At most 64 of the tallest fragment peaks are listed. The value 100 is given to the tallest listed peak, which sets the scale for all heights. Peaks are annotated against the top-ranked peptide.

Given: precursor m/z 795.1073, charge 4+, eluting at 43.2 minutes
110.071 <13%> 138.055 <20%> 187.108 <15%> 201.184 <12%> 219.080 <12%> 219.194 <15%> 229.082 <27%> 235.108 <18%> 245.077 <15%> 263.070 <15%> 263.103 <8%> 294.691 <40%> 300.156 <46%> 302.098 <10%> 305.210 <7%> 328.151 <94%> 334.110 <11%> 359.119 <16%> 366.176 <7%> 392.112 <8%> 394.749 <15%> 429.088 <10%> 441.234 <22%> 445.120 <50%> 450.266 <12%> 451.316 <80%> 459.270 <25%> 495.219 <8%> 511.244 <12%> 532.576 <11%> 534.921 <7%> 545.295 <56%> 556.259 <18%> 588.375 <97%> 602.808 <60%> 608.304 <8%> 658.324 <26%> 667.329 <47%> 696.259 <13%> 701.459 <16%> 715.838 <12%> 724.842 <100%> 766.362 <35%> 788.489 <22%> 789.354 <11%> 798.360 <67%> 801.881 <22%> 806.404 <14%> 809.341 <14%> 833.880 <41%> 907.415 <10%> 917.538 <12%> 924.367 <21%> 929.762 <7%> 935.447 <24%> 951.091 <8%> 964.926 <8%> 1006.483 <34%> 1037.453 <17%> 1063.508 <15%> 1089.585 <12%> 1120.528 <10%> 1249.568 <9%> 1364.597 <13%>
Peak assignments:
451.316 y1 +K(+304.21)
588.375 y2 +H
294.691 y2^2+
701.459 y3 +I
788.489 y4 +S
394.749 y4^2+
917.538 y5 +E
459.270 y5^2+
1089.585 y7 +GD
545.295 y7^2+
602.808 y8^2+ +D
667.329 y9^2+ +E
724.842 y10^2+ +D
798.360 y11^2+ +M(+15.99)
532.576 y11^3+
833.880 y12^2+ +A
907.415 y13^2+ +F
964.926 y14^2+ +D
229.082 b2 +(+42.01)-AD
328.151 b3 +V
441.234 b4 +L
556.259 b5 +D
806.404 b7 +LH
935.447 b8 +E
1006.483 b9 +A
1063.508 b10 +G
1120.528 b11 +G
1249.568 b12 +E
1364.597 b13 +D
450.266 y5-H2O^2+
658.324 y9-H2O^2+
715.838 y10-H2O^2+
766.362 y11-CH4SO^2+
789.354 y11-H2O^2+
801.881 y12-CH4SO^2+
300.156 a3
219.080 internal AM(+15.99)
235.108 internal DF-CO
245.077 internal ED
263.070 internal M(+15.99)D
263.103 internal DF
302.098 internal GED
334.110 internal AM(+15.99)D
359.119 internal GGED
366.176 internal DLH
392.112 internal M(+15.99)DE
495.219 internal DLHE
110.071 immonium H
305.210 intact tag
What it could be:
#1 (+42.01)-ADVLDLHEAGGEDFAM(+15.99)DEDGDESIHK(+304.21) (prob. 0.99)
Elemental formula: C126[13C]7H201N34[15N]O53S | Calculated monoisotopic mass: 3176.4035 Da | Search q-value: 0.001 | Residues the ladder does not order: A1-D2, L6-H7, G20-D21

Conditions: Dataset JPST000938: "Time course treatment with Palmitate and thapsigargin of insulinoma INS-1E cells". The biological source of the sample is Rattus rattus. The protein sample was treated with trypsin for digestion. Acquisition: HCD on LTQ Orbitrap Velos.